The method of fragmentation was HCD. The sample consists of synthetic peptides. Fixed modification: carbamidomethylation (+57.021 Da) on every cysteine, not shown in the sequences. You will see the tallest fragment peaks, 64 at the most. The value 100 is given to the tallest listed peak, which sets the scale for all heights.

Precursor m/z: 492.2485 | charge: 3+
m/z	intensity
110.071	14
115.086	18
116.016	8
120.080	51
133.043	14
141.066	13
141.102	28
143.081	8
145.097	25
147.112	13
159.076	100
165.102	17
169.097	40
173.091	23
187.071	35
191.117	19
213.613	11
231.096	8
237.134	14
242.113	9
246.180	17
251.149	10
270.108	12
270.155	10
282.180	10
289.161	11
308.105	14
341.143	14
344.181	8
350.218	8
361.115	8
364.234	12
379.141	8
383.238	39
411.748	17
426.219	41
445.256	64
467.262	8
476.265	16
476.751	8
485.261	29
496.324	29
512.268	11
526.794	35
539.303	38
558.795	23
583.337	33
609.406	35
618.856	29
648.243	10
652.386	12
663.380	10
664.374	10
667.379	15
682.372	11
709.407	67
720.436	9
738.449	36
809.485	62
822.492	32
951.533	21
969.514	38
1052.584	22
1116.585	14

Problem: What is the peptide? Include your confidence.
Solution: DATAFCAELLHVK
Estimated confidence: confident
Runners-up: n/a

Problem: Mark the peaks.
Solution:
imm(H) 110.071
imm(F) 120.080
imm(C(cam)) 133.043
int(AT-CO) 145.097
y1 147.112
a2 159.076
int(AT) 173.091
b2 187.071
int(HV) 237.134
y2 246.180
int(LH) 251.149
b3-H2O 270.108
int(FC) 308.105
b4-H2O 341.143
int(LHV) 350.218
int(CAE) 361.115
int(LLH) 364.234
int(AFC) 379.141
y3 383.238
y8-NH3 2+ 476.751
y8 2+ 485.261
y4 496.324
y9 2+ 558.795
y5 609.406
b6-H2O 648.243
y6-H2O 720.436
y6 738.449
y7 809.485
y8 969.514
y9 1116.585

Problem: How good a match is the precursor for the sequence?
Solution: From the calculated m/z, 492.2501, an error of -3.3 ppm follows.